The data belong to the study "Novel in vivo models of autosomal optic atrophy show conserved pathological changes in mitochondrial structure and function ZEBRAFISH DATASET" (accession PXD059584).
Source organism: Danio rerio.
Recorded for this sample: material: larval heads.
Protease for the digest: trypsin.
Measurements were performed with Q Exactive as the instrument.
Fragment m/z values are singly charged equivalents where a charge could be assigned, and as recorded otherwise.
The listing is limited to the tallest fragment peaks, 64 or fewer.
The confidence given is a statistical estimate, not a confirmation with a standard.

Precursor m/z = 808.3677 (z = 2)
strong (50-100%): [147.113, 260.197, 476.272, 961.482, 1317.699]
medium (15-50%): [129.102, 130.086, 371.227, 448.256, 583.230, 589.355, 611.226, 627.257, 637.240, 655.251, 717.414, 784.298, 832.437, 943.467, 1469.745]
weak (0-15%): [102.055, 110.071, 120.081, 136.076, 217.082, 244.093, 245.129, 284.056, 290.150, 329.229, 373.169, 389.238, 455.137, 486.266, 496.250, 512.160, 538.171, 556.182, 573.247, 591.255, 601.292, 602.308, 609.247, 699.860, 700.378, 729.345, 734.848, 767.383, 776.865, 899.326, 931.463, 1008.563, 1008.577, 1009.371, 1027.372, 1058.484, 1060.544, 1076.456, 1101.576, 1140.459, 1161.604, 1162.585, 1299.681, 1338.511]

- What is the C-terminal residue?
  It is lysine (K).

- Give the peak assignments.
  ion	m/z
y8	961.48
y11	1317.70
y1	147.11
y4	476.27
y2	260.20
a5	627.26
y7	832.44
y1-18	129.10
y1-17	130.09
y6	717.41
b5	655.25
y5	589.36
b6	784.30
y8-18	943.47
y3-18	371.23
b5-18	637.24
y3	389.24
b4	556.18
b8	1027.37
y6-17	700.38
y11-18	1299.68
y10	1161.60
b3	455.14
b4-18	538.17
b7	899.33
y9	1060.54
b9	1140.46
int RTVE	486.27
b5-64	591.26
int SE	217.08
y12^2	734.85
b8-18	1009.37
b11-18	1338.51
int DQ	244.09
imm. E	102.06

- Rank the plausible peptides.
  M(ox)C(triox)RTVEDQLSEIK [0.90]

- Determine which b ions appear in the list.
  b3, b4, b5, b6, b7, b8 and b9.

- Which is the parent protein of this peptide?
  Myosin heavy chain 4 (myhc4, A2BGX6), residues 1250 to 1262; number of other genes with the same peptide: 1.

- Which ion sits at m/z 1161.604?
  At m/z 1161.604 the ion is y10, which denotes the last 10 residues (TVEDQLSEIK), charge 1+.